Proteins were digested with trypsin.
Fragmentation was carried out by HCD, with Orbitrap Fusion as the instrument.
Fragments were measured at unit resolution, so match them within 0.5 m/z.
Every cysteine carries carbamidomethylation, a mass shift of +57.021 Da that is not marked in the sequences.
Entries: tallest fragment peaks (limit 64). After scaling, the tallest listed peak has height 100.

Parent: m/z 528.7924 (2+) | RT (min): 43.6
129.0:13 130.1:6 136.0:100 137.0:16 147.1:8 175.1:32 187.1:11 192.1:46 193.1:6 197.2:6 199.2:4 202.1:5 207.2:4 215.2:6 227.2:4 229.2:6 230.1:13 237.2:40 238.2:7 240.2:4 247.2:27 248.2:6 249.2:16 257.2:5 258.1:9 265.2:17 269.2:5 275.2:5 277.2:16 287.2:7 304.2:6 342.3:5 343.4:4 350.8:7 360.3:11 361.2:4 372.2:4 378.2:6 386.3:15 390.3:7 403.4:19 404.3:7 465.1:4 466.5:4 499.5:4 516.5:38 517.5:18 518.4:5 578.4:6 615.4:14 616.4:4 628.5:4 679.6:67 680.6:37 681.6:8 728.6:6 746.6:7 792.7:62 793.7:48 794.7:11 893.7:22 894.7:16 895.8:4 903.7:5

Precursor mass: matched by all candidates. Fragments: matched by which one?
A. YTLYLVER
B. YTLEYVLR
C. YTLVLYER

Final answer: A, YTLYLVER. Matching b and y ions: 9 for A, 7 for B and 7 for C.

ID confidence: very high
Matched peaks:
175.1,y1
304.2,y2
403.4,y3
516.5,y4
679.6,y5
792.7,y6
893.7,y7
265.2,b2
378.2,b3
287.2,y2-NH3
386.3,y3-NH3
499.5,y4-NH3
247.2,b2-H2O
360.3,b3-H2O
237.2,a2
404.3,y3 isotope
680.6,y5 isotope